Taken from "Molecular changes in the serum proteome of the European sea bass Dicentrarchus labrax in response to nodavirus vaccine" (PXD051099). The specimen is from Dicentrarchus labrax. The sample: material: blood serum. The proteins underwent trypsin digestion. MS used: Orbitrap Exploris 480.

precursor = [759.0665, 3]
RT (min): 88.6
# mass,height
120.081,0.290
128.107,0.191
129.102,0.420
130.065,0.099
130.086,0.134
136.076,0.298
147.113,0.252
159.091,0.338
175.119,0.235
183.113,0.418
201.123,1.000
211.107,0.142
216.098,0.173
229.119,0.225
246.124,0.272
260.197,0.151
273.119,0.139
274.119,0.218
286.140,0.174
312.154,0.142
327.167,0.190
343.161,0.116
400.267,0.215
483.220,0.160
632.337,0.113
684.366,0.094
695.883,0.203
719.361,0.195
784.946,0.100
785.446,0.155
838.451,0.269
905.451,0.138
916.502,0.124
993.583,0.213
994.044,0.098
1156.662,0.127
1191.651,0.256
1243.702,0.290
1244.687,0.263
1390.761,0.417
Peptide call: EVTNGVDAVFSYTDKIYLIK
P(correct): 0.90
Elemental formula: C105H163N23O33
Theoretical neutral mass: 2274.1784 Da
Explained intensity: 58%
Bonds covered: 8 of 19
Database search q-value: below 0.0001
Order not fixed by the main ion series: E1-V2, T3-N4, G5-V6, D7-V9, Y12-L18
Labelled peaks: y1+ 147.113 | y2+ 260.197 | y9+ 1156.662 | y10+ 1243.702 | y11+ 1390.761 | y11++ 695.883 | y14++ 838.451 | y16++ 916.502 | b2+ 229.119 | y1-H2O+ 129.102 | y1-NH3+ 130.086 | b2-H2O+ 211.107 | b3-H2O+ 312.154 | b5-H2O+ 483.220 | a2+ 201.123 | internal TN 216.098 | internal TNG 273.119 | internal VDA 286.140 | internal GVDA 343.161 | Imm-F 120.081 | Imm-Y 136.076